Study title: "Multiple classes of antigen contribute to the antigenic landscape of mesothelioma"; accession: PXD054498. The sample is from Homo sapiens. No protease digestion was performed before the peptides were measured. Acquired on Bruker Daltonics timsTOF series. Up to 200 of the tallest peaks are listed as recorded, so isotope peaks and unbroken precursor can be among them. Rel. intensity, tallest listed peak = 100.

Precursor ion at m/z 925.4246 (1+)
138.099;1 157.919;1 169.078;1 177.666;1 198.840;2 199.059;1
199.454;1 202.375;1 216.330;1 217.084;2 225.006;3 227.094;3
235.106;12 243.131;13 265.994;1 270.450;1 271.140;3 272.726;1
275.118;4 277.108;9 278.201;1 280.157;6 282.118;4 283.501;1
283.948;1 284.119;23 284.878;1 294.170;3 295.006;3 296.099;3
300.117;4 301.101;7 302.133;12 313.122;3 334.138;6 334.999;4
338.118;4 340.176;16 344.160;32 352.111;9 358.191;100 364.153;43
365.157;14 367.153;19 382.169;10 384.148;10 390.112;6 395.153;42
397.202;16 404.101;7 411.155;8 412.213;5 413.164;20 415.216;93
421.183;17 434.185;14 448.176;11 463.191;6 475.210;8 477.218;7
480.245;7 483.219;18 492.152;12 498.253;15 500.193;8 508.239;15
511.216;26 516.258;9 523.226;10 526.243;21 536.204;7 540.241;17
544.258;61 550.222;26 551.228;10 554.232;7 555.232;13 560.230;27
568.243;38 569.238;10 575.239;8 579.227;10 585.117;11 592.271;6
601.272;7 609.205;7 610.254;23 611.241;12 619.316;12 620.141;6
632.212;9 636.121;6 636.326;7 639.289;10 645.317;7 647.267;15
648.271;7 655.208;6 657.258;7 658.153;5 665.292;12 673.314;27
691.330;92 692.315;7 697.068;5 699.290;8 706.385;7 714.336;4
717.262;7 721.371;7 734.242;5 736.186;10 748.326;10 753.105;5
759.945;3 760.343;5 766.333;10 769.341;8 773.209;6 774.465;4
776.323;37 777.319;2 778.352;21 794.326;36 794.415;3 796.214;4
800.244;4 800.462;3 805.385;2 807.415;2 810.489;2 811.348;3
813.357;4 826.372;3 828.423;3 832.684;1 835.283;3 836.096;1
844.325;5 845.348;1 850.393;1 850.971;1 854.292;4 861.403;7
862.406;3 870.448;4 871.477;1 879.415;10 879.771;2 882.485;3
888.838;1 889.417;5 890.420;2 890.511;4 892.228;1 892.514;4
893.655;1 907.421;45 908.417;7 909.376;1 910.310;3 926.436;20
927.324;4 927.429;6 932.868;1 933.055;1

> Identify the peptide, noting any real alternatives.
FSFEGPEI
Confidence: confident, 99%
Could also be: n/a

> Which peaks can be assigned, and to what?
| m/z | ion |
|---|---|
| 235.106 | b2 |
| 243.131 | y2-H2O |
| 284.119 | int. EGP |
| 334.138 | int. FEG |
| 358.191 | y3 |
| 364.153 | int. SFE |
| 365.157 | int. SFE 13C |
| 382.169 | b3 |
| 397.202 | y4-H2O |
| 413.164 | int. EGPE |
| 415.216 | y4 |
| 483.219 | a4 |
| 511.216 | b4 |
| 526.243 | y5-H2O |
| 540.241 | a5 |
| 544.258 | y5 |
| 550.222 | b5-H2O |
| 551.228 | b5-H2O 13C |
| 568.243 | b5 |
| 569.238 | b5 13C |
| 647.267 | b6-H2O |
| 648.271 | b6-H2O 13C |
| 665.292 | b6 |
| 673.314 | y6-H2O |
| 691.330 | y6 |
| 760.343 | y7-H2O |
| 766.333 | a7 |
| 776.323 | b7-H2O |
| 777.319 | b7-H2O 13C |
| 778.352 | y7 |
| 794.326 | b7 |
| 907.421 | precursor-H2O |
| 908.417 | precursor-H2O 13C |